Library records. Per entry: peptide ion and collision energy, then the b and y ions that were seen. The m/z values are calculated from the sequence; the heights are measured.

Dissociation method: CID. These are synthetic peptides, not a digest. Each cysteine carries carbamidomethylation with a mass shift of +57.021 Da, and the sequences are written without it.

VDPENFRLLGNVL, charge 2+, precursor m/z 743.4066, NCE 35
215.10 / 0.001 <b(2)>
231.17 / 0.010 <y(2)>
312.16 / 0.001 <b(3)>
345.21 / 0.003 <y(3)>
402.23 / 0.032 <y(4)>
441.20 / 0.006 <b(4)>
466.29 / 0.001 <y(8)++>
486.25 / 0.001 <b(8)++>
515.32 / 0.020 <y(5)>
523.31 / 0.001 <y(9)++>
542.79 / 0.004 <b(9)++>
555.24 / 0.010 <b(5)>
571.30 / 0.172 <b(10)++>
628.33 / 0.200 <b(11)++>
628.40 / 0.200 <y(6)>
636.36 / 1.000 <y(11)++>
677.86 / 0.609 <b(12)++>
693.87 / 0.017 <y(12)++>
702.31 / 0.027 <b(6)>
784.50 / 0.035 <y(7)>
858.41 / 0.033 <b(7)>
931.57 / 0.025 <y(8)>
971.49 / 0.046 <b(8)>
1045.62 / 0.028 <y(9)>
1084.58 / 0.220 <b(9)>
1141.60 / 0.034 <b(10)>
1174.66 / 0.005 <y(10)>
1255.64 / 0.033 <b(11)>
1271.71 / 0.021 <y(11)>
1354.71 / 0.002 <b(12)>
1386.74 / 0.001 <y(12)>

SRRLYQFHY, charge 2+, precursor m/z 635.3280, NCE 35
182.08 / 0.061 <y(1)>
244.14 / 0.146 <b(2)>
257.17 / 0.030 <b(4)++>
319.14 / 0.072 <y(2)>
379.17 / 0.154 <y(5)++>
400.24 / 0.024 <b(3)>
402.73 / 0.020 <b(6)++>
466.21 / 0.035 <y(3)>
476.26 / 0.097 <b(7)++>
513.76 / 0.095 <y(7)++>
544.79 / 1.000 <b(8)++>
594.27 / 0.024 <y(4)>
676.39 / 0.012 <b(5)>
757.33 / 0.031 <y(5)>
804.45 / 0.023 <b(6)>
870.41 / 0.031 <y(6)>
951.52 / 0.026 <b(7)>
1026.52 / 0.031 <y(7)>
1088.57 / 0.003 <b(8)>

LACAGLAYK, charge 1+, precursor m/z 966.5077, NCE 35
310.18 / 0.104 <y(2)>
345.16 / 0.048 <b(3)>
381.21 / 0.571 <y(3)>
416.20 / 0.089 <b(4)>
473.22 / 0.410 <b(5)>
494.30 / 0.205 <y(4)>
551.32 / 0.609 <y(5)>
586.30 / 0.593 <b(6)>
622.36 / 0.488 <y(6)>
657.34 / 0.889 <b(7)>
782.39 / 1.000 <y(7)>
820.40 / 0.605 <b(8)>
853.42 / 0.169 <y(8)>

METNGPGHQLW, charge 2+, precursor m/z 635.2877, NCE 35
205.10 / 0.211 <y(1)>
261.09 / 0.122 <b(2)>
318.18 / 0.058 <y(2)>
362.14 / 0.073 <b(3)>
369.19 / 0.010 <y(6)++>
397.70 / 0.011 <y(7)++>
446.24 / 0.041 <y(3)>
476.18 / 0.082 <b(4)>
505.25 / 0.170 <y(9)++>
533.20 / 1.000 <b(5)>
533.24 / 1.000 <b(10)++>
569.77 / 0.060 <y(10)++>
583.30 / 0.079 <y(4)>
630.26 / 0.002 <b(6)>
640.32 / 0.009 <y(5)>
687.28 / 0.019 <b(7)>
737.37 / 0.214 <y(6)>
794.39 / 0.255 <y(7)>
824.34 / 0.082 <b(8)>
908.44 / 0.104 <y(8)>
952.39 / 0.075 <b(9)>
1009.48 / 0.249 <y(9)>
1065.48 / 0.658 <b(10)>
1138.53 / 0.025 <y(10)>

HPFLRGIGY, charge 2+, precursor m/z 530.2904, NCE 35
182.08 / 0.016 <y(1)>
235.12 / 0.212 <b(2)>
239.10 / 0.020 <y(2)>
283.16 / 0.001 <y(5)++>
326.19 / 0.002 <b(5)++>
352.19 / 0.001 <y(3)>
382.19 / 0.005 <b(3)>
409.21 / 0.004 <y(4)>
411.24 / 0.040 <b(7)++>
439.75 / 0.041 <b(8)++>
461.76 / 1.000 <y(8)++>
495.27 / 0.004 <b(4)>
565.31 / 0.014 <y(5)>
651.37 / 0.006 <b(5)>
678.39 / 0.056 <y(6)>
708.39 / 0.001 <b(6)>
821.48 / 0.004 <b(7)>
825.46 / 0.366 <y(7)>
878.50 / 0.011 <b(8)>
922.51 / 0.274 <y(8)>

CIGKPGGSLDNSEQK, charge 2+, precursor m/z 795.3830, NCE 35
274.12 / 0.235 <b(2)>
275.17 / 0.019 <y(2)>
331.14 / 0.068 <b(3)>
379.19 / 0.131 <b(8)++>
404.21 / 0.256 <y(3)>
417.20 / 0.114 <y(7)++>
459.24 / 0.067 <b(4)>
489.23 / 0.216 <y(9)++>
491.25 / 0.420 <y(4)>
493.24 / 0.233 <b(10)++>
550.26 / 0.450 <b(11)++>
556.29 / 0.180 <b(5)>
566.27 / 0.542 <y(11)++>
593.78 / 0.233 <b(12)++>
605.29 / 1.000 <y(5)>
613.31 / 0.374 <b(6)>
630.31 / 0.899 <y(12)++>
658.30 / 0.314 <b(13)++>
658.83 / 0.314 <y(13)++>
670.33 / 0.301 <b(7)>
715.37 / 0.268 <y(14)++>
720.32 / 0.972 <y(6)>
757.37 / 0.278 <b(8)>
833.40 / 0.234 <y(7)>
870.45 / 0.149 <b(9)>
920.43 / 0.271 <y(8)>
977.45 / 0.230 <y(9)>
985.48 / 0.158 <b(10)>
1034.47 / 0.113 <y(10)>
1099.52 / 0.239 <b(11)>
1131.53 / 0.922 <y(11)>
1186.55 / 0.130 <b(12)>
1259.62 / 0.066 <y(12)>
1315.59 / 0.081 <b(13)>
1316.64 / 0.588 <y(13)>
1443.65 / 0.116 <b(14)>

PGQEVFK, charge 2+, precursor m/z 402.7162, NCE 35
147.11 / 0.165 <y(1)>
155.08 / 0.096 <b(2)>
283.14 / 0.193 <b(3)>
294.18 / 0.307 <y(2)>
325.68 / 0.016 <y(5)++>
393.25 / 0.340 <y(3)>
412.18 / 0.203 <b(4)>
511.25 / 0.203 <b(5)>
522.29 / 0.160 <y(4)>
650.35 / 0.375 <y(5)>
658.32 / 0.193 <b(6)>
707.37 / 1.000 <y(6)>

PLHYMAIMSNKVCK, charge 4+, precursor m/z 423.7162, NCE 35
136.08 / 0.091 <immonium Y>
147.11 / 0.028 <y(1)>
154.08 / 0.001 <y(2)++>
174.61 / 0.027 <b(3)++>
203.61 / 0.015 <y(3)++>
211.14 / 0.004 <b(2)>
256.14 / 0.070 <b(4)++>
321.66 / 0.136 <b(5)++>
324.68 / 0.020 <y(5)++>
327.17 / 0.022 <y(8)+++>
348.20 / 0.202 <b(3)>
350.85 / 0.021 <y(9)+++>
357.18 / 0.104 <b(6)++>
368.19 / 0.090 <y(6)++>
394.53 / 0.039 <y(10)+++>
406.21 / 0.218 <y(3)>
413.72 / 0.110 <b(7)++>
429.55 / 0.053 <b(11)+++>
433.71 / 0.272 <y(7)++>
448.89 / 0.091 <y(11)+++>
462.57 / 0.010 <b(12)+++>
479.24 / 0.025 <b(8)++>
490.26 / 0.297 <y(8)++>
511.27 / 0.224 <b(4)>
522.75 / 0.074 <b(9)++>
525.78 / 1.000 <y(9)++>
532.27 / 0.199 <y(13)+++>
534.31 / 0.043 <y(4)>
579.78 / 0.046 <b(10)++>
591.30 / 0.227 <y(10)++>
642.31 / 0.047 <b(5)>
643.82 / 0.018 <b(11)++>
648.35 / 0.027 <y(5)>
672.83 / 0.083 <y(11)++>
693.36 / 0.013 <b(12)++>
713.34 / 0.138 <b(6)>
735.38 / 0.088 <y(6)>
826.43 / 0.054 <b(7)>
866.42 / 0.045 <y(7)>
957.47 / 0.007 <b(8)>
979.51 / 0.002 <y(8)>
1044.50 / 0.001 <b(9)>
1050.54 / 0.001 <y(9)>